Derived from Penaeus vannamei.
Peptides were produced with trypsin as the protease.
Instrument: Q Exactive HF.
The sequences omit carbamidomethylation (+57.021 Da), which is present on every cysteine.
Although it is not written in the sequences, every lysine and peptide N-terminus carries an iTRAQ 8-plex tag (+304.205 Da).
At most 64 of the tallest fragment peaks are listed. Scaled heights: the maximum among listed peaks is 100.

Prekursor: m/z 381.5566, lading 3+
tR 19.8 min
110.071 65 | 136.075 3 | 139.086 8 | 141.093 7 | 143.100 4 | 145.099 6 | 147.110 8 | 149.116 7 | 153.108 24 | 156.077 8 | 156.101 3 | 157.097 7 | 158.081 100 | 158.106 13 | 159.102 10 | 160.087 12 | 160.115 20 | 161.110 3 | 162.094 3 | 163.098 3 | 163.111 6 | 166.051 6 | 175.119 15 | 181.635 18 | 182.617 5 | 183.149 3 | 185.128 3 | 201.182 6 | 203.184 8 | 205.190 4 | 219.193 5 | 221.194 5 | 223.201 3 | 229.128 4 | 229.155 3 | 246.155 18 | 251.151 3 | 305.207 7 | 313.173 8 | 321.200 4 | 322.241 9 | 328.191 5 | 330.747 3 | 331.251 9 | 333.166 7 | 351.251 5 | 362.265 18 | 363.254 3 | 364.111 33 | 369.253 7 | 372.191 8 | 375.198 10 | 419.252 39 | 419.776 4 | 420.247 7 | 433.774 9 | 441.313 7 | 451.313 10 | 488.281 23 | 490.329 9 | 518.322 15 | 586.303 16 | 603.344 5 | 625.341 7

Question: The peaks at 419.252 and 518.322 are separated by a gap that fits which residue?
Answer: The distance between the peaks is 99.070, which fits the residue mass of valine (V), 99.068.

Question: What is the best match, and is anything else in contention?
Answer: NVHLEAR - 0.98

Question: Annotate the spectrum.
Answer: 175.119 is y1, 246.155 is y2, 375.198 is y3, 488.281 is y4, 625.341 is y5, 313.173 is y5^2+, 419.252 is b1, 518.322 is b2, 328.191 is b3^2+, 229.128 is y2-17, 490.329 is a2, 110.071 is Imm-H

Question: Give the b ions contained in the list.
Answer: b1, b2 and b3.

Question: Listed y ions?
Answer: y1, y2, y3, y4 and y5.

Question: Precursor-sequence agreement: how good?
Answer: Calculated m/z: 381.5576; error: -2.7 ppm.